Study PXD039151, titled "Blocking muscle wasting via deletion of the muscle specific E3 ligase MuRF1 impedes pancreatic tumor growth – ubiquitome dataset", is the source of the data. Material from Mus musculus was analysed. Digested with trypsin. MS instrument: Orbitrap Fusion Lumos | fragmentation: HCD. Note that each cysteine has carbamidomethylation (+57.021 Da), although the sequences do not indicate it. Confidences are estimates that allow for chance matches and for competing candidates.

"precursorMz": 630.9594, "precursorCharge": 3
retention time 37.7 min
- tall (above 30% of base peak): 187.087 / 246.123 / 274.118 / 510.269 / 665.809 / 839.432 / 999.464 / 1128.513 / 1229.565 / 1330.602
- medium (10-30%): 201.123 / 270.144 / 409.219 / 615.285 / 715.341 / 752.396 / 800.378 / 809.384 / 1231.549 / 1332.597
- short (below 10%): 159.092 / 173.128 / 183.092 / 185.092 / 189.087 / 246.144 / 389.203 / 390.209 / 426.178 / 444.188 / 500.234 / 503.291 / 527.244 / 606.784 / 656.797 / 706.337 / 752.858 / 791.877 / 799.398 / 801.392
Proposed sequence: SWSTVTTECSK[+114.0429]TSFR (0.99)
Elemental formula: C79H123N23O29S
Calculated mass: 1889.8578 Da
Precursor error: -0.7 ppm
Share of listed intensity explained: 78%
Cleavages seen: 10 of 14
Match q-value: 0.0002
Source protein: Titin (Ttn, A2ASS6)
Location: 21621-21635
Order not fixed by the main ion series: S1-W2, S3-T4, S13-R15
Explained peaks: 159.092 -> imm W, 173.128 -> int TV-CO, 189.087 -> int ST, 201.123 -> int TV, 246.123 -> a2, 274.118 -> b2, 389.203 -> int STVT, 409.219 -> y3, 444.188 -> b4-H2O, 500.234 -> y7 2+, 510.269 -> y4, 615.285 -> y9 2+, 656.797 -> y10-H2O 2+, 665.809 -> y10 2+, 706.337 -> y11-H2O 2+, 715.341 -> y11 2+, 752.396 -> y5, 800.378 -> y13-H2O 2+, 809.384 -> y13 2+, 839.432 -> y6, 999.464 -> y7, 1128.513 -> y8, 1229.565 -> y9, 1330.602 -> y10